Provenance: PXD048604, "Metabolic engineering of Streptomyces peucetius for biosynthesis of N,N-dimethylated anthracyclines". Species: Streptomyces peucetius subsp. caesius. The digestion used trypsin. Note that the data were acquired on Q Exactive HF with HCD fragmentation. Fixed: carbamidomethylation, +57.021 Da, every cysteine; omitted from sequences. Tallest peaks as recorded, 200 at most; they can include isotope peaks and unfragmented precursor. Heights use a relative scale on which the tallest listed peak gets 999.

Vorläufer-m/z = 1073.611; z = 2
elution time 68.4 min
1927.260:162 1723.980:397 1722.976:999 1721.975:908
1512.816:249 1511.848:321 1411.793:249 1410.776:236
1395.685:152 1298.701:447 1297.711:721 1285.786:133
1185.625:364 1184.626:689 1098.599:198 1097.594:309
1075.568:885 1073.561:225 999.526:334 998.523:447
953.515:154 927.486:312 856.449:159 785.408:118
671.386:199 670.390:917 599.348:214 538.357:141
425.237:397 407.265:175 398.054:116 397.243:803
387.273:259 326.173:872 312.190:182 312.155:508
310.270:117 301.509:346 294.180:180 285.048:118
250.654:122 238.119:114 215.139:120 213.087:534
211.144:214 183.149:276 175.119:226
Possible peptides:
1. LPDVPLTLLSVAAADAPDVLR, 0.99
Calculated monoisotopic mass: 2145.2045 Da
Fragment matches:
m/z 175.119: y1
m/z 183.149: a2
m/z 211.144: b2
m/z 213.087: internal PD
m/z 215.139: internal LT
m/z 294.180: internal PLT-H2O
m/z 312.155: internal PDV
m/z 312.190: internal PLT
m/z 326.173: b3
m/z 387.273: y3
m/z 397.243: a4
m/z 425.237: b4
m/z 538.357: internal PLTLL
m/z 599.348: y5
m/z 670.390: y6
m/z 785.408: y7
m/z 856.449: y8
m/z 927.486: y9
m/z 998.523: y10
m/z 999.526: y10 iso1
m/z 1097.594: y11
m/z 1098.599: y11 iso1
m/z 1184.626: y12
m/z 1185.625: y12 iso1
m/z 1297.711: y13
m/z 1410.776: y14
m/z 1511.848: y15
m/z 1721.975: y17
m/z 1722.976: y17 iso1
m/z 1723.980: y17 iso2